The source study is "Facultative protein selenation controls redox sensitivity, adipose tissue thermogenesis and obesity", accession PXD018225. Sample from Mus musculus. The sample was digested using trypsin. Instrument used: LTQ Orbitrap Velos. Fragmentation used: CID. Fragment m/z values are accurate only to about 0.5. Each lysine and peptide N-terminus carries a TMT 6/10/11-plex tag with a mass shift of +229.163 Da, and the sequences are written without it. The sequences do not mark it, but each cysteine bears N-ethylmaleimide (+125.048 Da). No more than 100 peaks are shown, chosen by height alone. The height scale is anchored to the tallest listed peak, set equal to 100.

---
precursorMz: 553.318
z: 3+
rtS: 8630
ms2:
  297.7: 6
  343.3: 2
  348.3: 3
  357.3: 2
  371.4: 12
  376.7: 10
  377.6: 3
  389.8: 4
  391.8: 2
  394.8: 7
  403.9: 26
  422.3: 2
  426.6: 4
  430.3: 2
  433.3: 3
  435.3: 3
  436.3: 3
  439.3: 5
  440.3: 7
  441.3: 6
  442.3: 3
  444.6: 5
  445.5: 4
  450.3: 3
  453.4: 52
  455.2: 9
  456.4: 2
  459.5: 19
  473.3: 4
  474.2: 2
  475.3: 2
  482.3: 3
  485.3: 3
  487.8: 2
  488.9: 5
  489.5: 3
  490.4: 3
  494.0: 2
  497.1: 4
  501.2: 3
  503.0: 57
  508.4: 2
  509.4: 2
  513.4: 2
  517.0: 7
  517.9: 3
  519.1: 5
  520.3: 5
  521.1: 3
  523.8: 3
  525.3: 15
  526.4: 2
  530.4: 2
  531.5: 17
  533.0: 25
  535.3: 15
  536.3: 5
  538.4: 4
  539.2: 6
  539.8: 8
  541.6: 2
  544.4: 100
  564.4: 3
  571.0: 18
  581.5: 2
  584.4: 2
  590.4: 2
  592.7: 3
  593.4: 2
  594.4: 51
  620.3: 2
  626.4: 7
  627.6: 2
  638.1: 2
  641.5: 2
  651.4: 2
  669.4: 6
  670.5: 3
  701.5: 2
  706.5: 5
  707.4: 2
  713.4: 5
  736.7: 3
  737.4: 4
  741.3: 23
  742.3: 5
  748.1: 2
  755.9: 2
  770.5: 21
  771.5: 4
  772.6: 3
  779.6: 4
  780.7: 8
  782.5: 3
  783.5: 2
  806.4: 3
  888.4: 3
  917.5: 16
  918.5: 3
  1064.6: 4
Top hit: LLGLSGFFPLHPM, confident, 99%
Modifications: only the fixed ones; Elemental formula: C78[13C]4H125N16[15N]O17S; Share of listed intensity explained: 28%; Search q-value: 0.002; Observed mass: 1656.932 Da
Fragment annotation: 343.3 b1, 371.4 y6^2+, 376.7 b6-H2O^2+, 459.5 b7^2+, 485.3 a3, 513.4 b3, 533.0 b8^2+, 594.4 y5, 626.4 b4, 627.6 b4 isotope, 713.4 b5, 741.3 y6, 742.3 y6 isotope, 770.5 b6, 771.5 b6 isotope, 888.4 y7, 917.5 b7, 918.5 b7 isotope, 1064.6 b8